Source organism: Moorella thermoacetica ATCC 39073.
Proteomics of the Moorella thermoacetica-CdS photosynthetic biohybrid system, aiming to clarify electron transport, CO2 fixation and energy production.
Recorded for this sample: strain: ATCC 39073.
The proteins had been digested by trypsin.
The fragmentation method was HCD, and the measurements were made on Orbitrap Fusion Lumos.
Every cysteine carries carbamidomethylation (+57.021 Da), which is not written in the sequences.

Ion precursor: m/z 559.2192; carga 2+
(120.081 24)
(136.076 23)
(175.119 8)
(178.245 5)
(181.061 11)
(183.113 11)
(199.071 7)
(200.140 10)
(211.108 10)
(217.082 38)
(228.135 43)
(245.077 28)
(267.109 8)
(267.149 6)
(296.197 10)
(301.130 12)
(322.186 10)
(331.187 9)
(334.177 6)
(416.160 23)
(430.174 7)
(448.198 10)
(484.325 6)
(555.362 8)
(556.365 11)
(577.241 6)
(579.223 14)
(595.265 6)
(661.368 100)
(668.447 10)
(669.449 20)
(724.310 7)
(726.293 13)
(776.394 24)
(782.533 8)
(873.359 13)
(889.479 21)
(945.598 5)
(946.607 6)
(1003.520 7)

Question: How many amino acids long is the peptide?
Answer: It contains 8 residues.

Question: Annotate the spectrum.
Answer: 416.16 y3 +HEM, 579.22 y4 +Y, 726.29 y5 +F, 873.36 y6 +F, 245.08 b2 +DE, 217.08 a2, 430.17 YHE internal, 448.20 FYH internal, 577.24 FYHE internal, 595.27 FFYH internal, 120.08 imm. F, 136.08 imm. Y

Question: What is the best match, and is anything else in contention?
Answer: DEFFYHEM
Assignment confidence: 98%
Competing matches: none in contention

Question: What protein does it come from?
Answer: Polyamine aminopropyltransferase (speE, Q2RHH3), residues 58 to 65; number of other genes with the same peptide: 2.